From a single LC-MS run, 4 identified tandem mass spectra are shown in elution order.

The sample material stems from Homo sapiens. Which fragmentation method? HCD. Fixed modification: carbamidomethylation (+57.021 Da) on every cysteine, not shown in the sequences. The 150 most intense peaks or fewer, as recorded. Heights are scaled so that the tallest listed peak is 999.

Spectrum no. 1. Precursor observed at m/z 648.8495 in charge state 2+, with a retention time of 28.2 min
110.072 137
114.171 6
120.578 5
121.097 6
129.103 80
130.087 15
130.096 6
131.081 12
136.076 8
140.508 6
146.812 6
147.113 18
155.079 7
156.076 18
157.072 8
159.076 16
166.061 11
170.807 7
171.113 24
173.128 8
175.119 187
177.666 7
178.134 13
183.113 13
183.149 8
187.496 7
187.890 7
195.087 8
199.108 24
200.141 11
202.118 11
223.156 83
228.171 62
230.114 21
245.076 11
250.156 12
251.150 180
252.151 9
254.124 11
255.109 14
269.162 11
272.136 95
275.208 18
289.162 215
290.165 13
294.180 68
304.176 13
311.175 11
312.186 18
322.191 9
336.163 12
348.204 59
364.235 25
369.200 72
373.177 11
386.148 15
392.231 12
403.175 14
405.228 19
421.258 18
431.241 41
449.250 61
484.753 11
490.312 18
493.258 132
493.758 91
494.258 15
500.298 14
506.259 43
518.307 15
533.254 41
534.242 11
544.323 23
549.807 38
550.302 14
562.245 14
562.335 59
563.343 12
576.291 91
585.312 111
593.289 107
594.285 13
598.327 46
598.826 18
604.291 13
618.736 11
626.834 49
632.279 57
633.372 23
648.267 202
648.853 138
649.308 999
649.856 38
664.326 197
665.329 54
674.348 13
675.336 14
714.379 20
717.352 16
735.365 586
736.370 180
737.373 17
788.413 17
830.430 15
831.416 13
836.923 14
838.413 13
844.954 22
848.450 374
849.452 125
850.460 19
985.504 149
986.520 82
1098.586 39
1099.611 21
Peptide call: TPLHLAASHGHR
Estimated probability: 99%
Share of listed intensity explained: 49%
Cleavages seen: 9 of 11
Measured neutral mass: 1295.684 Da
Stretches of unproven order: L3-H4, G10-H11
Interpreted peaks: y7 735.37, y8 848.45, y6 664.33, y1 175.12, y7 13C 736.37, internal LH 251.15, p^2+ 648.85, immonium H 110.07, y8 13C 849.45, y5 593.29, internal LH-28 223.16, y3 369.20, b3-18 294.18, b4 449.25, internal PLH 348.20, b5 562.34, y6 13C 665.33, y11^2+ 598.33, y4 506.26, b4-18 431.24, y10 1098.59, internal LHL 364.24, b2 199.11, a2 171.11, b6 633.37, b5-18 544.32, internal AAS 230.11, y8 13C2 850.46, y11^2+ 13C 598.83, a4 421.26, y7 13C2 737.37, internal AS 159.08, y7-18 717.35, y8-18 830.43, y8-17 831.42, internal AS-28 131.08, b5 13C 563.34, internal LH 13C 252.15, internal HG 195.09

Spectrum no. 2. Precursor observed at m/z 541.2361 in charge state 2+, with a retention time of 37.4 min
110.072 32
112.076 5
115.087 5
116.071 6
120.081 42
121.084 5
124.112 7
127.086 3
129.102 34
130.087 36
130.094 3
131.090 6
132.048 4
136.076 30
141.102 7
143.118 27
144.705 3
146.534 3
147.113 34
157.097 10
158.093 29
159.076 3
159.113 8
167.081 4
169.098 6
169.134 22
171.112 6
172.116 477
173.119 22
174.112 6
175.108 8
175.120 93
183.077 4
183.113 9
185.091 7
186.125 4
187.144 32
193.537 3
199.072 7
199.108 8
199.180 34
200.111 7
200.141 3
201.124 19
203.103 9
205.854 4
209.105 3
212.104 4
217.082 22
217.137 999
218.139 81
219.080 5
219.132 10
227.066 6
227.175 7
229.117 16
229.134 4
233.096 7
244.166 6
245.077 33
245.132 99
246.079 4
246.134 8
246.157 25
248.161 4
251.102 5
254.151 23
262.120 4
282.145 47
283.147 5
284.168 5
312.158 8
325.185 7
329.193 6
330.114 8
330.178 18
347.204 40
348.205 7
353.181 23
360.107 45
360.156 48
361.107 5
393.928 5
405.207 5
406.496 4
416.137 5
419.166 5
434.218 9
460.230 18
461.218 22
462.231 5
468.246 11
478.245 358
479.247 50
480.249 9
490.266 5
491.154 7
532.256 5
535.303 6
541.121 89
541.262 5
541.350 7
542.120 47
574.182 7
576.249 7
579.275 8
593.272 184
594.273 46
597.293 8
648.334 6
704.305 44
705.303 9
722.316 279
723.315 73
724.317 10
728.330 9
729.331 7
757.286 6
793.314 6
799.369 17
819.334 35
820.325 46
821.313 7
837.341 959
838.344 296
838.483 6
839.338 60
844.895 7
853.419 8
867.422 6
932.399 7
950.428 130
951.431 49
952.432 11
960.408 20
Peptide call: MIDEDMTAR
Estimated probability: 99%
Share of listed intensity explained: 72%
Cleavages seen: 8 of 8
Measured neutral mass: 1080.458 Da
Stretches of unproven order: none
Interpreted peaks: a2 217.14, y7 837.34, y4 478.25, y7 13C 838.34, y6 722.32, y5 593.27, y8 950.43, b2 245.13, y1 175.12, a2 13C 218.14, y6 13C 723.32, y4 13C 479.25, y8 13C 951.43, b3 360.16, y5 13C 594.27, internal DED 360.11, y6-18 704.31, y3 347.20, y7-18 819.33, internal DE 245.08, y1-17 158.09, y2 246.16, y4-17 461.22, internal DE-28 217.08, internal ID-28 201.12, y3-17 330.18, y4-18 460.23, internal ID 229.12, y8 13C2 952.43, y6 13C2 724.32, y6-18 13C 705.30, y4 13C2 480.25, b2 13C 246.13, y5-17 576.25, internal MT 233.10, y3 13C 348.21, internal DE-18 227.07, y3-18 329.19, internal DED 13C 361.11, internal DE 13C 246.08

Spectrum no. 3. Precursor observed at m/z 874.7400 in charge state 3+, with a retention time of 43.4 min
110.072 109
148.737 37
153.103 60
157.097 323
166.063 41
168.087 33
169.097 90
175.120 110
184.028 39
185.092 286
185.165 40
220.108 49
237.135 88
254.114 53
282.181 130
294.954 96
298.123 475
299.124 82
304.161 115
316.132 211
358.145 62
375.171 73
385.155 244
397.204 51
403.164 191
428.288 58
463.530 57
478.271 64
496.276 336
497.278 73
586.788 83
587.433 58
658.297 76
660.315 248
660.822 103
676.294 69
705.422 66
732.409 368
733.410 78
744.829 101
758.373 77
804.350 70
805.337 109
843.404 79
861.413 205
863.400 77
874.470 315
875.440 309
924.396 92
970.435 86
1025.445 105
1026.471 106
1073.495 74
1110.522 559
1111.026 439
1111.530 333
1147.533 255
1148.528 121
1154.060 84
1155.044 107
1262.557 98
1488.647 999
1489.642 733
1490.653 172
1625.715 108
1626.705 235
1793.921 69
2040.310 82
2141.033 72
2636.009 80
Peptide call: SPMSPALVDVHPEDTQLEENEER
Estimated probability: 99%
Share of listed intensity explained: 65%
Cleavages seen: 12 of 22
Measured neutral mass: 2621.198 Da
Stretches of unproven order: S1-P2, P5-A6, L7-V10, P12-E13, T15-L17, E19-E21
Interpreted peaks: y12 1488.65, y12 13C 1489.64, y19^2+ 1110.52, b3-18 298.12, y19^2+ 13C 1111.03, internal PALVD 496.28, y19^2+ 13C2 1111.53, a2 157.10, b2 185.09, y9 1147.53, b4-18 385.16, b3 316.13, b4 403.16, y12 13C2 1490.65, internal PAL 282.18, y9 13C 1148.53, y2 304.16, y1 175.12, immonium H 110.07, y6 805.34, y13 1625.72, y17^2+ 1026.47, y12^2+ 744.83, y10 1262.56, internal PA 169.10, internal VH 237.14, y20^2+ 1154.06, b3-18 13C 299.12, a4 375.17, internal PALVD 13C 497.28, y13-18^2+ 804.35, y5 676.29

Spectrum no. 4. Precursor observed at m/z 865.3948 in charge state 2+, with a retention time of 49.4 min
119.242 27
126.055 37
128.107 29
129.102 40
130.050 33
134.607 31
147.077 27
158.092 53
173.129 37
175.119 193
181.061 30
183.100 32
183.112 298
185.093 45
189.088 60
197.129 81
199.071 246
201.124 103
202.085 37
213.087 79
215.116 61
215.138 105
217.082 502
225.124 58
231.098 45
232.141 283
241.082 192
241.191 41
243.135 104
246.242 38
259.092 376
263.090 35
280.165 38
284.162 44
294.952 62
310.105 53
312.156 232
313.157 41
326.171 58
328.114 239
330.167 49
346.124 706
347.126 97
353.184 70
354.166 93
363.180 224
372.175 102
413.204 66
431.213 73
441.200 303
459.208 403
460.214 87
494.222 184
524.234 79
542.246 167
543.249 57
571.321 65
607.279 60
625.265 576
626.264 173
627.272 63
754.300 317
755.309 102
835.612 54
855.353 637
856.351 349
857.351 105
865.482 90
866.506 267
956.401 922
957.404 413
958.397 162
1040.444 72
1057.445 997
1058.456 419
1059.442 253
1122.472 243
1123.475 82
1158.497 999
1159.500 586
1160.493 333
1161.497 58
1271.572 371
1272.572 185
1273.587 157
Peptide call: ISEELTTTTEMMMGR
Estimated probability: 99%
Share of listed intensity explained: 81%
Cleavages seen: 13 of 14
Measured neutral mass: 1728.775 Da
Stretches of unproven order: I1-S2
Interpreted peaks: y10 1158.50, y9 1057.45, y8 956.40, internal SEE 346.12, y7 855.35, y10 13C 1159.50, y5 625.27, internal SE 217.08, y9 13C 1058.46, y8 13C 957.40, b4 459.21, internal EE 259.09, y11 1271.57, y7 13C 856.35, y6 754.30, b4-18 441.20, b2-18 183.11, y2 232.14, internal SE-18 199.07, internal SEE-18 328.11, b3-18 312.16, y3 363.18, y1 175.12, internal EE-18 241.08, y11 13C 1272.57, y4 494.22, y5 13C 626.26, y7 13C2 857.35, internal LT 215.14, internal EL 243.14, b2 201.12, internal EEL 372.18, y6 13C 755.31, internal SEE 13C 347.13, internal EEL-18 354.17, b4 13C 460.21, internal LT-18 197.13, internal TE-18 213.09, a4 431.21, y5 13C2 627.27, y2-17 215.12, internal SE-28 189.09, internal EL-18 225.12, y1-17 158.09, b3 330.17, internal TE 231.10, b3-18 13C 313.16, a2 173.13, internal MM 263.09